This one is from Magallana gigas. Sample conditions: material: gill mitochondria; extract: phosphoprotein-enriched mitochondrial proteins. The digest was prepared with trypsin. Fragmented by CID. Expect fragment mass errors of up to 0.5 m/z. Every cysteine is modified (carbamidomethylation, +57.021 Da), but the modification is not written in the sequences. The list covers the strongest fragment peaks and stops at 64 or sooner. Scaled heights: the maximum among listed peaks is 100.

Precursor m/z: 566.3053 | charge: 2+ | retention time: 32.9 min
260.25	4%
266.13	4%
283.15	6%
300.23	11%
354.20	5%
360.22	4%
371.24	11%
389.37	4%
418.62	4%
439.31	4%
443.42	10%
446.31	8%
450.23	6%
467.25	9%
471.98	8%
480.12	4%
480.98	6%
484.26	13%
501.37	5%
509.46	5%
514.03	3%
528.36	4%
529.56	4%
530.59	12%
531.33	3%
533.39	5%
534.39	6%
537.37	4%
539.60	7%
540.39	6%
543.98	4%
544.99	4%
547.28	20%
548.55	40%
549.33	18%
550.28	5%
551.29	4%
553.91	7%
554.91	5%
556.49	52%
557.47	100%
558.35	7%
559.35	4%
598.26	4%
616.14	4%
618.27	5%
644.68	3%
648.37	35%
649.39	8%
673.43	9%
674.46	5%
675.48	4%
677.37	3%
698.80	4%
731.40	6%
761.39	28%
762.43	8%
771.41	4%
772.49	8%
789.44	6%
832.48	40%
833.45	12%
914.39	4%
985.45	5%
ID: NGQALTTGEIK - secure, 99%
Modified residues: none
Cleavages seen: 8 of 10
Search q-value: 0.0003
From protein: Thymidine phosphorylase (A0A8W8J1Q4)
Organism: Magallana gigas
Assignments: 260.25 [y2], 283.15 [b3-NH3], 300.23 [b3], 354.20 [b4-NH3], 371.24 [b4 or y3-H2O], 389.37 [y3], 446.31 [y4], 467.25 [b5-NH3], 471.98 [y9-H2O++], 484.26 [b5], 547.28 [y5], 557.47 [parent-H2O++], 648.37 [y6], 649.39 [y6 iso1], 761.39 [y7], 762.43 [y7 iso1], 832.48 [y8], 833.45 [y8 iso1], 985.45 [b10]